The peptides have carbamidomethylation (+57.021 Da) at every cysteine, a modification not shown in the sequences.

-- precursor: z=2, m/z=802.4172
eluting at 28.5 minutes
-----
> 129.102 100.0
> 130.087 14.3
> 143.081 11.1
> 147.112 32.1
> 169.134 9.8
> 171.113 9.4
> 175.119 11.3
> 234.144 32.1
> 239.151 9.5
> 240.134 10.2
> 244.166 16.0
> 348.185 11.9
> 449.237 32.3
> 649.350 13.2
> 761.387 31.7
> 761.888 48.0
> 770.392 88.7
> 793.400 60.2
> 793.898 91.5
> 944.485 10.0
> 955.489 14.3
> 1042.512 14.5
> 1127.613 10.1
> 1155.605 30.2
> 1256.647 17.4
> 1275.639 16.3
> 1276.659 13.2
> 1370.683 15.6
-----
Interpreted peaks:
y(1)	147.112
y(2)	234.144
y(3)	348.185
y(4)	449.237
y(6)	649.350
b(2)	171.113
b(8)	955.489
b(9)	1042.512
b(10)	1155.605
b(11)	1256.647
b(12)	1370.683
y(1)-H2O	129.102
y(1)-NH3	130.087
precursor-H2O(2+)	793.400
precursor-NH3(2+)	793.898
Possible identities:
  VAEEQRELSLTNSK [99%]
PTMs: none; Formula: C66H114N20O26; Explained intensity: 63%; Bond coverage: 7 of 13; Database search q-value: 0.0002; Measured neutral mass: 1602.820 Da; Order not shown by the fragments: V1-A2, E3-L8

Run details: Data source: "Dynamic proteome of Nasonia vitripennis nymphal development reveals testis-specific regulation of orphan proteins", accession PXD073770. The sample was prepared from Nasonia vitripennis. Proteolysis was carried out with trypsin. Analysis was carried out on Q Exactive HF.